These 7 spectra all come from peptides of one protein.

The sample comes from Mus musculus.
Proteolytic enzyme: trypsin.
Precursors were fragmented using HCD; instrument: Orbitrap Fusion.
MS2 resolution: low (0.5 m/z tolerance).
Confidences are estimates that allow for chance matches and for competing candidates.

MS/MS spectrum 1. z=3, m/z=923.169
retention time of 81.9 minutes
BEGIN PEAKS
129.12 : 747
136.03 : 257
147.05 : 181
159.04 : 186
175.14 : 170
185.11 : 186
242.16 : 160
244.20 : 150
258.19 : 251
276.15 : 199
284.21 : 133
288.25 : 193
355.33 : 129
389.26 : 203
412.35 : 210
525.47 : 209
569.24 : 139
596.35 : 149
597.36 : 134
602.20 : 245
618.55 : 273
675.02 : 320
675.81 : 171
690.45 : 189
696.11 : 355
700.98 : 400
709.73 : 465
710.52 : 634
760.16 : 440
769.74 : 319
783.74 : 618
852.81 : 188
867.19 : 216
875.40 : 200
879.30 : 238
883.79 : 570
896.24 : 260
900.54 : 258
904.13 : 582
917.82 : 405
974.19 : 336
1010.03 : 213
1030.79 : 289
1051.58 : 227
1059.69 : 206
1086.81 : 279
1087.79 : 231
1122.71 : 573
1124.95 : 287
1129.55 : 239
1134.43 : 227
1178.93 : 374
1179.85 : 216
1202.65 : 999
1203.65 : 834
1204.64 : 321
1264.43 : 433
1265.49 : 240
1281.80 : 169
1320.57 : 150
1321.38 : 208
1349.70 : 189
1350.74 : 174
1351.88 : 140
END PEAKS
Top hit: KLGLLALINEESHFPQATDSTLLEK
Assignment confidence: near certain, 99%
Annotation: 129.12: y1-H2O, 147.05: y1, 242.16: b2, 258.19: y2-H2O, 276.15: y2, 355.33: b7++, 389.26: y3, 412.35: b4, 525.47: b5, 596.35: b6, 690.45: y6, 700.98: b13-H2O++, 709.73: b13++ or b7, 783.74: b14++, 896.24: b16++, 1086.81: y19++, 1178.93: y21++, 1202.65: y11, 1203.65: y11 13C, 1281.80: b12, 1320.57: y24++, 1349.70: y12, 1350.74: y12 13C

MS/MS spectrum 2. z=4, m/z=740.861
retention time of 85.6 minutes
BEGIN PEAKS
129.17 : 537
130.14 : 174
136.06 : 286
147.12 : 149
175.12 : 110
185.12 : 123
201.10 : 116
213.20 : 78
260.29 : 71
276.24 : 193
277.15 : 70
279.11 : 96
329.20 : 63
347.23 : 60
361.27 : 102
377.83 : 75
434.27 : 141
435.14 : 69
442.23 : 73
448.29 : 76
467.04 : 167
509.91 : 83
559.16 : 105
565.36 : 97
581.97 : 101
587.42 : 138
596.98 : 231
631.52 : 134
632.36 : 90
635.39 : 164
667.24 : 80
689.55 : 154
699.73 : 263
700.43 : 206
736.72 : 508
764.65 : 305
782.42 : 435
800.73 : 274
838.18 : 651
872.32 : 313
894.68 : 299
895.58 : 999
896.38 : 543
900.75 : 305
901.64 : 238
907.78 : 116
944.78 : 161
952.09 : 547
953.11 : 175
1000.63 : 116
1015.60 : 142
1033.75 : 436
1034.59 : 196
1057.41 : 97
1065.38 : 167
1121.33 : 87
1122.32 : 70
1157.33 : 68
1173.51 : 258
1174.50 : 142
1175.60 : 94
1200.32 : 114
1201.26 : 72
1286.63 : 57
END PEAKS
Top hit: ESRFDFIYDLFEHVSSRNNQDTLK
Assignment confidence: near certain, 99%
Annotation: 129.17: y1-H2O, 136.06: imm Y, 147.12: y1, 260.29: y2, 361.27: y3, 448.29: b7++, 467.04: y12+++, 559.16: y14+++, 581.97: y10++, 587.42: b9++ or y5-NH3, 596.98: y15+++, 631.52: y11++, 635.39: b5, 689.55: y17+++, 699.73: y12++, 736.72: prec-H2O++++, 764.65: y13++, 782.42: b6, 838.18: y14++, 894.68: y15++, 895.58: b7, 896.38: b7 13C, 944.78: y23+++, 952.09: y16++, 1033.75: y17++, 1065.38: b17++, 1173.51: b9, 1174.50: b9 13C, 1286.63: b10

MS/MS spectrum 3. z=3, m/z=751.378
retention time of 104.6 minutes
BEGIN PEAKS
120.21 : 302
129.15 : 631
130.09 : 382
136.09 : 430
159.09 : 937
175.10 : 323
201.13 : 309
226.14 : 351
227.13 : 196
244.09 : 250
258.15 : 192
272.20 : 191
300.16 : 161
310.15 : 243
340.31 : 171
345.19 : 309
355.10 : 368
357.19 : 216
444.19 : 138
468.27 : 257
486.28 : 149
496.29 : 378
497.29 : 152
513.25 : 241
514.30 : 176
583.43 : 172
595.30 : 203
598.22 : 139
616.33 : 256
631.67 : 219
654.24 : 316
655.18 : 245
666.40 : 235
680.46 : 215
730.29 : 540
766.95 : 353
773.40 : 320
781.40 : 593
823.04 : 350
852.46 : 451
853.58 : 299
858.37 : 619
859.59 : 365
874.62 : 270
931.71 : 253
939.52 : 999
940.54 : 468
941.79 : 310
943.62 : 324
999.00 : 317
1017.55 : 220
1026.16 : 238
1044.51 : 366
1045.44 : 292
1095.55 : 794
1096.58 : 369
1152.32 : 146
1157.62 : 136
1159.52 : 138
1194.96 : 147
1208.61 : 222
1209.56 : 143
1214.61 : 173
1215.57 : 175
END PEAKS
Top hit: EGGFPQELWLGVSADAVSVYK
Assignment confidence: near certain, 99%
Annotation: 120.21: imm F, 129.15: y1-H2O, 136.09: imm Y, 159.09: imm W, 244.09: b3, 310.15: y2, 496.29: y4, 497.29: y4 13C, 595.30: y5, 598.22: b6-H2O, 616.33: b6, 666.40: y6, 781.40: y7, 852.46: y8, 853.58: y8 13C, 858.37: b8, 931.71: y17++, 939.52: y9, 940.54: y9 13C, 1044.51: b9, 1045.44: b9 13C, 1095.55: y11, 1096.58: y11 13C, 1157.62: b10, 1208.61: y12, 1209.56: y12 13C, 1214.61: b11

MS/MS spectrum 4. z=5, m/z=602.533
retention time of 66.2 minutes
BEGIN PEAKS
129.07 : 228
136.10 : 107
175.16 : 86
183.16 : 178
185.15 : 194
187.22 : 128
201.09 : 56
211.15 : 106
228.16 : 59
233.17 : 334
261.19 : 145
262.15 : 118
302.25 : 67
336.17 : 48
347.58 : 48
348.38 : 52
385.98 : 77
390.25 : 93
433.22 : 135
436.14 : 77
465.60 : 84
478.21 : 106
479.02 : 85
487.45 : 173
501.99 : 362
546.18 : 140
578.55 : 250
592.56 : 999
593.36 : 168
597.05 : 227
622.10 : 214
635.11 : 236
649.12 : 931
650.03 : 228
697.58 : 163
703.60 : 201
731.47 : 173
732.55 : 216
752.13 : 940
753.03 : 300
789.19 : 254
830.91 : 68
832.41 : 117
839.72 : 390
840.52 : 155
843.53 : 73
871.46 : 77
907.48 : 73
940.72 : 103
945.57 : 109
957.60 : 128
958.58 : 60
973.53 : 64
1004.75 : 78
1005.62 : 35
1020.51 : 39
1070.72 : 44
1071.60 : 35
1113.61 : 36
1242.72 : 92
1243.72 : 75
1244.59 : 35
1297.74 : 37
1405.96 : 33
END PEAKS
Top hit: YTHHPLHSPLLPLPYGDINLNLLKDK
Assignment confidence: near certain, 99%
Annotation: 129.07: y1-H2O, 136.10: imm Y, 390.25: y3, 487.45: b8++, 501.99: y13+++, 592.56: b10++, 622.10: y11++, 649.12: b11++, 697.58: b12++, 703.60: y12++, 731.47: b6-H2O, 752.13: y13++, 843.53: y7, 945.57: a8, 957.60: y8, 958.58: y8 13C, 973.53: b8, 1070.72: y9, 1071.60: y9 13C, 1242.72: y11, 1243.72: y11 13C, 1405.96: y12

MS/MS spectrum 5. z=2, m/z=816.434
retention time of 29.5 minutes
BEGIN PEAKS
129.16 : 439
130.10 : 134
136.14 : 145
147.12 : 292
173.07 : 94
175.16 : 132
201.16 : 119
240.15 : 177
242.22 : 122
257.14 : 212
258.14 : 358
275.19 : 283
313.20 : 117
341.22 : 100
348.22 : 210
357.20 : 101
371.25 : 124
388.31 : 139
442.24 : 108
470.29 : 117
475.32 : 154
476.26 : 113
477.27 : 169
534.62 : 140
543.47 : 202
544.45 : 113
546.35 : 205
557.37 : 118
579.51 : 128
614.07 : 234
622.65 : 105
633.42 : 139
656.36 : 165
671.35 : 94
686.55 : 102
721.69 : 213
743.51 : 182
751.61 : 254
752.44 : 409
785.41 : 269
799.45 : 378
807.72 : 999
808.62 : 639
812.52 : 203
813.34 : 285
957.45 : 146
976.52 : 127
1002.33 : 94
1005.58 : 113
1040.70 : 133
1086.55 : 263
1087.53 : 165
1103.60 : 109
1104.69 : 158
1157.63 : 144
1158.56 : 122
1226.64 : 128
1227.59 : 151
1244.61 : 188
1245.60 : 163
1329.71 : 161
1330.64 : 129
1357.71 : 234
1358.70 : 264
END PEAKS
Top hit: ERQELSLTEASLQK
Assignment confidence: near certain, 99%
Annotation: 129.16: y1-H2O, 147.12: y1, 257.14: y2-H2O, 258.14: a2, 275.19: y2, 371.25: y3-NH3, 388.31: y3, 475.32: y4, 546.35: y5, 656.36: b5, 743.51: b6 or b13++, 807.72: prec-H2O++, 957.45: b8, 976.52: y9, 1086.55: b9, 1087.53: b9 13C, 1157.63: b10, 1158.56: b10 13C, 1226.64: b11-H2O, 1227.59: b11-NH3, 1244.61: b11, 1245.60: b11 13C, 1329.71: y12-NH3 or a12, 1357.71: b12

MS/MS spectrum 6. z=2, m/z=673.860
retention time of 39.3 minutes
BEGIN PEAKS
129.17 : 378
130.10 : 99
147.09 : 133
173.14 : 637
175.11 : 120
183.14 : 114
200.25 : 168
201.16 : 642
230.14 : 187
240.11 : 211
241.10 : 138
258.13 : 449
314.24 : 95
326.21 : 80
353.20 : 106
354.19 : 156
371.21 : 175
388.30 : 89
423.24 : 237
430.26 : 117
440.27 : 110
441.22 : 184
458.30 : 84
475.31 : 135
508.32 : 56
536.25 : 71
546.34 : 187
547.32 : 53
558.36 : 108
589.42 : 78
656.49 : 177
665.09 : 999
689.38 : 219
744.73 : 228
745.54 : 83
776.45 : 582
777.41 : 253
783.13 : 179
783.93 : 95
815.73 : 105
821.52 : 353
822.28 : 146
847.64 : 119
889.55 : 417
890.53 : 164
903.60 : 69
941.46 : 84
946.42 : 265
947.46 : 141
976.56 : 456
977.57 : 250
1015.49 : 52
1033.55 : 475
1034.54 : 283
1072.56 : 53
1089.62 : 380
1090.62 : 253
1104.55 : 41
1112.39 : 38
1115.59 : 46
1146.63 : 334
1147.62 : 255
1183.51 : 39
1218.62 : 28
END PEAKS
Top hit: QELSLTEASLQK
Assignment confidence: near certain, 99%
Annotation: 129.17: y1-H2O, 147.09: y1, 230.14: a2, 240.11: b2-H2O, 258.13: b2, 353.20: b3-H2O, 354.19: b3-NH3, 371.21: b3, 388.30: y3, 430.26: a4, 440.27: b4-H2O, 441.22: b4-NH3, 458.30: b4, 475.31: y4, 536.25: y10-H2O++, 546.34: y5, 547.32: y5 13C, 665.09: prec-H2O++, 776.45: y7, 777.41: y7 13C, 889.55: y8, 890.53: y8 13C, 941.46: b9-H2O, 976.56: y9, 977.57: y9 13C, 1072.56: b10, 1089.62: y10, 1090.62: y10 13C, 1183.51: b11-NH3, 1218.62: y11

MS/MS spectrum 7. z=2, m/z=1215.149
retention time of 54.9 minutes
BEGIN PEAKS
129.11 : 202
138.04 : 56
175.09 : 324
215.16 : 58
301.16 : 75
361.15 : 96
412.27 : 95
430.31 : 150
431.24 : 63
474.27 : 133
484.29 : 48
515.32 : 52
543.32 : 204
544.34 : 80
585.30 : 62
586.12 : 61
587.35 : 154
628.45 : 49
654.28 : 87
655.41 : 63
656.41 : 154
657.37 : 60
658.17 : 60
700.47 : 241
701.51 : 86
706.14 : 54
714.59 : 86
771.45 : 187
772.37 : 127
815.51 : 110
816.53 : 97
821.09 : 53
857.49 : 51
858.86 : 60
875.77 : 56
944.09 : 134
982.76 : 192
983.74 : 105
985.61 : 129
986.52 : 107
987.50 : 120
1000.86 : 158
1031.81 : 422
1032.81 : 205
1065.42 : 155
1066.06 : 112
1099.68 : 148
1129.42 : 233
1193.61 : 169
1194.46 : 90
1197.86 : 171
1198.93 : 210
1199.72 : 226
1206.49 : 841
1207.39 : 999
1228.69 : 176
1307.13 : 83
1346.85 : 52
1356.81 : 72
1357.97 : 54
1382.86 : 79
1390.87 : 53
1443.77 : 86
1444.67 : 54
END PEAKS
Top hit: TAKEIIDNTSKENGIDIILADR
Assignment confidence: near certain, 99%
Annotation: 175.09: y1, 301.16: b3, 361.15: y3, 412.27: b4-H2O, 430.31: b4, 474.27: y4, 515.32: a5, 543.32: b5, 544.34: b5 13C, 587.35: y5, 628.45: a6, 656.41: b6, 657.37: b6 13C, 700.47: y6, 701.51: y6 13C, 771.45: b7, 815.51: y7, 821.09: y15-H2O++, 857.49: a8, 944.09: y17++, 985.61: y9, 986.52: b9, 1000.86: y18++, 1065.42: y19++, 1099.68: y10, 1129.42: y20++, 1206.49: prec-H2O++, 1228.69: y11, 1356.81: y12, 1357.97: y12 13C, 1443.77: y13

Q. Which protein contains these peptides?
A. Unconventional myosin-X (Myo10, F8VQB6).